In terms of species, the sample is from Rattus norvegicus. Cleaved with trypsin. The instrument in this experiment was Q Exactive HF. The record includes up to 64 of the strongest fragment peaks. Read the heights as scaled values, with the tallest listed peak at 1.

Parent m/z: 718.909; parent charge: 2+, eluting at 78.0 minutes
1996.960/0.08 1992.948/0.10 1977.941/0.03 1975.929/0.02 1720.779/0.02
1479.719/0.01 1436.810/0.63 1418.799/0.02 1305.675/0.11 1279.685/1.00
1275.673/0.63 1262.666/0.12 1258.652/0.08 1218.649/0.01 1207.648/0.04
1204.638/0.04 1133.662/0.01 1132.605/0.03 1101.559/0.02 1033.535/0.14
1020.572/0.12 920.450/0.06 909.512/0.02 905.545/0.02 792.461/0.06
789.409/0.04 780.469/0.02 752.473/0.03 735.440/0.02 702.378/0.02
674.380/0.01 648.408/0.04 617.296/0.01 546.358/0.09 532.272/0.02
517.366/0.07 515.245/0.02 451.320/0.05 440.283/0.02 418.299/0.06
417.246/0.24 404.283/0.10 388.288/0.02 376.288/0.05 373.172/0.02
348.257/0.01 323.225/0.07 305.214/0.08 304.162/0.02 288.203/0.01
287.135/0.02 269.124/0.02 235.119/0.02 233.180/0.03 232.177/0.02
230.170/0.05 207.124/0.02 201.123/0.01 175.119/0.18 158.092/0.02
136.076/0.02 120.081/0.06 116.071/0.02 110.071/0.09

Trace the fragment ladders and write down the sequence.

The neutral mass calculated from the precursor m/z 718.909 and charge 2+ is 1435.803 Da.

Take water plus a proton (19.018) as the start and read the y series from the C-terminus:
y1 175.119: +156.101 = R
y2 304.162: +129.043 = E
y3 417.246: +113.084 = L/I
y4 532.272: +115.026 = D
y6 702.378: +170.106 = perhaps A + V, or G + L/I (order unknown)
y7 789.409: +87.031 = S
y8 920.450: +131.041 = M
y9 1033.535: +113.085 = L/I
MH+ minus the last y ion: 403.28 = V with the terminal +304.21

b ladder from the N-terminus, baseline proton = 1.007:
b1 404.283: +403.276 = V with the terminal +304.21
b2 517.366: +113.083 = L/I
b3 648.408: +131.042 = M
b4 735.440: +87.032 = S
b5 792.461: +57.021 = G
b6 905.545: +113.084 = L/I
b7 1020.572: +115.027 = D
b8 1133.662: +113.090 = L/I
From the last b ion up to MH+ less water: 285.14 = perhaps E + R, or V + W (order unknown)

The spectrum matches (tmtpro)-VLMSGLDLER, whose calculated mass is 1435.803 Da. Caveat: nothing in these steps tells L from I.

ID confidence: 99%
Peak assignments:
1436.810 precursor
417.246 y3
175.119 y1
1033.535 y9
1020.572 b7
404.283 b1
305.214 tag ion
517.366 b2
792.461 b5
920.450 y8
376.288 a1
648.408 b3
789.409 y7
515.245 y4-NH3
158.092 y1-NH3
702.378 y6
735.440 b4
905.545 b6
373.172 int. SGLD
287.135 y2-NH3
532.272 y4
304.162 y2
1133.662 b8